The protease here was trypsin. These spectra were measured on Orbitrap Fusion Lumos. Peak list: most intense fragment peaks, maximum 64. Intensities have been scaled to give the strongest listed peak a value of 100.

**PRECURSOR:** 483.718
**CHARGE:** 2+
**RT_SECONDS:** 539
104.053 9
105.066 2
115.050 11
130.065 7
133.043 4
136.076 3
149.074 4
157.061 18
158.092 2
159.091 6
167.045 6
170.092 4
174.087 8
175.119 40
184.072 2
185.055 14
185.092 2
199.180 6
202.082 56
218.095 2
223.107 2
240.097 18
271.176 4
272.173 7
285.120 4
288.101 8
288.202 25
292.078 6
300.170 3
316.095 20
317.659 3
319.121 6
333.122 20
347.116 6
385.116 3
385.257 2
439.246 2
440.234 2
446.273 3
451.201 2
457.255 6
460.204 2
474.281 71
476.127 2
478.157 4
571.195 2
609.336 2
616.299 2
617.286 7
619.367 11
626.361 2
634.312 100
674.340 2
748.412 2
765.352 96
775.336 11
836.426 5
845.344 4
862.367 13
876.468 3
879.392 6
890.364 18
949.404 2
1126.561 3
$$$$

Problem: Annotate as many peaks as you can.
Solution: 175.119 -> y1 | 288.202 -> y2 | 474.281 -> y3 | 634.312 -> y4 | 317.659 -> y4 2+ | 765.352 -> y5 | 879.392 -> y6 | 202.082 -> b2 | 333.122 -> b3 | 158.092 -> y1-NH3 | 271.176 -> y2-NH3 | 457.255 -> y3-NH3 | 616.299 -> y4-H2O | 617.286 -> y4-NH3 | 862.367 -> y6-NH3 | 184.072 -> b2-H2O | 185.055 -> b2-NH3 | 316.095 -> b3-NH3 | 476.127 -> b4-NH3 | 174.087 -> a2 | 272.173 -> internal WL-CO | 292.078 -> internal MC[Carbamidomethyl] | 300.170 -> internal WL | 319.121 -> internal C[Carbamidomethyl]W-CO | 347.116 -> internal C[Carbamidomethyl]W | 460.204 -> internal C[Carbamidomethyl]WL | 478.157 -> internal MC[Carbamidomethyl]W | 104.053 -> imm(M) | 133.043 -> imm(C(cam)) | 159.091 -> imm(W)

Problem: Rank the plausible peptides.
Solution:
#1 SNMC[Carbamidomethyl]WLR (0.99)